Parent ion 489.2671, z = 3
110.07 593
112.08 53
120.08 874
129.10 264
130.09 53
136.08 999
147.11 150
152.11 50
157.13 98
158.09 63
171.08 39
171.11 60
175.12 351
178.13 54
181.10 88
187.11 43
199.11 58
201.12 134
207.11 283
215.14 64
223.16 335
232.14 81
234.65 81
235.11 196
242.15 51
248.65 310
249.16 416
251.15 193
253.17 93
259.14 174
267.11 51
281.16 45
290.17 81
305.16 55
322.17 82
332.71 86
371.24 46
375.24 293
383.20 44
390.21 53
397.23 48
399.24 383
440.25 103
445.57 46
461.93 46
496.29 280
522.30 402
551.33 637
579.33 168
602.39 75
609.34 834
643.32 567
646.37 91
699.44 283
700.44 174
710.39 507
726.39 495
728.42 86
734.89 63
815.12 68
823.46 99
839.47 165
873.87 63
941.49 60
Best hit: LREPM(ox)LTSFVTR
P(correct): 0.99
PTMs: oxidation on M5
Error: +2.4 ppm
Share of listed intensity explained: 47%
Protein match: Sodium/dicarboxylate symporter (TPE_0759, S5ZT12)
Protein positions: 279-290
Residues the ladder does not order: L1-E3, V10-T11
Annotated peaks: F immonium (120.08), y1-NH3 (158.09), y1 (175.12), internal VT (201.12), internal SF-CO (207.11), internal LT (215.14), internal SF (235.11), b4^2 (248.65), b2-NH3 (253.17), y2-NH3 (259.14), b5^2 (322.17), a3 (371.24), y3 (375.24), b3 (399.24), b4 (496.29), y4 (522.30), b5-CH4SO (579.33), y5 (609.34), b5 (643.32), y6 (710.39)

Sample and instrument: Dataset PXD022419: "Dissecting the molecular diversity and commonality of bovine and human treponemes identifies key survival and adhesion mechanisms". Enzyme used for proteolysis: trypsin. The instrument in this experiment was Q Exactive.